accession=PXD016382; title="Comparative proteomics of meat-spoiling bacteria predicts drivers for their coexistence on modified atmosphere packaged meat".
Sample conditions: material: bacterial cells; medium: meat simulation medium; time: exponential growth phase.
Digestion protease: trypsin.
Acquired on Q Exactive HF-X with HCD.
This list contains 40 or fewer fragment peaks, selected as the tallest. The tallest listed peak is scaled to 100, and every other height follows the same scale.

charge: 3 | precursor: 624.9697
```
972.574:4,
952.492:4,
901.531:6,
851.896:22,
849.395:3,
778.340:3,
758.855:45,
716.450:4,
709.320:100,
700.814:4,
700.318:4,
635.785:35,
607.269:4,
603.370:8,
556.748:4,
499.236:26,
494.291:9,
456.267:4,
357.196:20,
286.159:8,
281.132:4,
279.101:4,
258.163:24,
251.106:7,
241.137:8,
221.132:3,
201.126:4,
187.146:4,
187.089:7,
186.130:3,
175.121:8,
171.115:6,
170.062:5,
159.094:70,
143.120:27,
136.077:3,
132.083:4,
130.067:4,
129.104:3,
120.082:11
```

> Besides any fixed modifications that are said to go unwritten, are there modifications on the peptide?
No, nothing to report.

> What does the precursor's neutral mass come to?
The value is 1871.887 Da, the product of (m/z − 1.00728) and 3.

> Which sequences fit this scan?
1. GIWVFGTDMAGEDYRR (prob. 0.99)

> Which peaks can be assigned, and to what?
ion	m/z
imm(F)	120.082
imm(Y)	136.077
a2	143.120
imm(W)	159.094
b2	171.115
y1	175.121
internal WV-CO	258.163
internal WV	286.159
b3	357.196
b4	456.267
y3	494.291
y8 2+	499.236
y9 2+	556.748
y10 2+	607.269
y11 2+	635.785
y12-H2O 2+	700.318
y12-NH3 2+	700.814
y12 2+	709.320
y13 2+	758.855
y7-NH3	849.395
y14 2+	851.896
Likely co-fragmented peptide: DYAGQLPIFAR, 2+, precursor 625.84. Ions: b2 279.101, y5 603.370, y6 716.450, y8 901.531, y9 972.574